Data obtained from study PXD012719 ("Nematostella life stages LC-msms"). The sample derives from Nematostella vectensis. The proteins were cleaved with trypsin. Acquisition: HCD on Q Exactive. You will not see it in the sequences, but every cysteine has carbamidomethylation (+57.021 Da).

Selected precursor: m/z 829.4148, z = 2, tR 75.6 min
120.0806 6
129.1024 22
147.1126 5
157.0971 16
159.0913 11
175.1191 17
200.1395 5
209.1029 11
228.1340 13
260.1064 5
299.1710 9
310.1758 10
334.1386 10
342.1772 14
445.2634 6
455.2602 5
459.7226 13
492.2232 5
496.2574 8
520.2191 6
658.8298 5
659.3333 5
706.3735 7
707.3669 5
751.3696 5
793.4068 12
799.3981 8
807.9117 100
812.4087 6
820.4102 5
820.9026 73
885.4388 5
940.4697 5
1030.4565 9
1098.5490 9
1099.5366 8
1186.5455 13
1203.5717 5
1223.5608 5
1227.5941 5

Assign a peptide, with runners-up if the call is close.
(carb)-LANIGVENTEENRR
Estimated confidence: 90%

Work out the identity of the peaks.
a(1) at 129.1024, b(1) at 157.0971, y(1) at 175.1191, a(2) at 200.1395, b(2) at 228.1340, internal-ANI at 299.1710, b(3) at 342.1772, y(3) at 445.2634, b(4) at 455.2602, y(7)++ at 459.7226, y(11)++ at 658.8298, y(11)++ isotope at 659.3333, y(13)++ at 751.3696, precursor-H2O++ at 820.4102, precursor-NH3++ at 820.9026, y(8)-NH3 at 1030.4565, y(10)-NH3 at 1186.5455, y(10) at 1203.5717

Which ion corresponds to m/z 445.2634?
m/z 445.2634 is assigned as y(3), that is, the last 3 residues (NRR), charge 1+.

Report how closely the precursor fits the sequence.
m/z calculated: 829.4163. Resulting error: -1.8 ppm.

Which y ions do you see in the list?
y1, y3, y7, y10, y11 and y13.

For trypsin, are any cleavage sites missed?
Count: 1. Location: after R13.